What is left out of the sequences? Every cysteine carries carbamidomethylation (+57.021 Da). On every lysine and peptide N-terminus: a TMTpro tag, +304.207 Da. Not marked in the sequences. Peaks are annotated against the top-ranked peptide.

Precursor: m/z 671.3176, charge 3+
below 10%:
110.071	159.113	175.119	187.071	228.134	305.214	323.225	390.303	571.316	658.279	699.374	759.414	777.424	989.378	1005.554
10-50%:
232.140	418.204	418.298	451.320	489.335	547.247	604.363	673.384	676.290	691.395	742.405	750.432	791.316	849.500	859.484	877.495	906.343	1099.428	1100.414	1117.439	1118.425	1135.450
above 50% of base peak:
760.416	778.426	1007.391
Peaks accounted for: 175.119 -> y1 +R; 232.140 -> y2 +G; 418.204 -> y4 +GE; 547.247 -> y5 +E; 676.290 -> y6 +E; 791.316 -> y7 +D; 906.343 -> y8 +D; 1007.391 -> y9 +T; 1135.450 -> y10 +Q; 418.298 -> b1 +I; 489.335 -> b2 +A; 604.363 -> b3 +D; 691.395 -> b4 +S; 778.426 -> b5 +S; 877.495 -> b6 +V; 1005.554 -> b7 +Q; 658.279 -> y6-H2O; 989.378 -> y9-H2O; 1117.439 -> y10-H2O; 1118.425 -> y10-NH3; 673.384 -> b4-H2O; 760.416 -> b5-H2O; 859.484 -> b6-H2O; 390.303 -> a1; 750.432 -> a5; 849.500 -> a6; 187.071 -> internal AD; 228.134 -> internal VQ; 305.214 -> cleaved tag
Rank 1: IADSSVQTDDEEGEGR, 0.99
Modified residues: only the fixed ones
Chemical formula: C74[13C]7H131N21[15N]2O36
Calculated monoisotopic mass: 2010.9303 Da
Error: +0.4 ppm
Explained intensity: 90%
Backbone bonds with an ion: 14 of 15
Order not fixed by the main ion series: G13-E14

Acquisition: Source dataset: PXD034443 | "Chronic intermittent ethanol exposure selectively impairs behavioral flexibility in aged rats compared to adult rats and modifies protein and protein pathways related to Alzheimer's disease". Derived from Rattus norvegicus. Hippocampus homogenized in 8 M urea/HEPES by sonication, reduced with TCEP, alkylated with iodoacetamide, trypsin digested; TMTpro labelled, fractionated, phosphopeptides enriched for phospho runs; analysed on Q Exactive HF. Experimental condition: material: hippocampus; time: aged (70 weeks old at start); tmt mix: ethanol gavage and water gavage rats; fraction: 3. The peptides come from proteins digested with trypsin. Spectra from Q Exactive HF.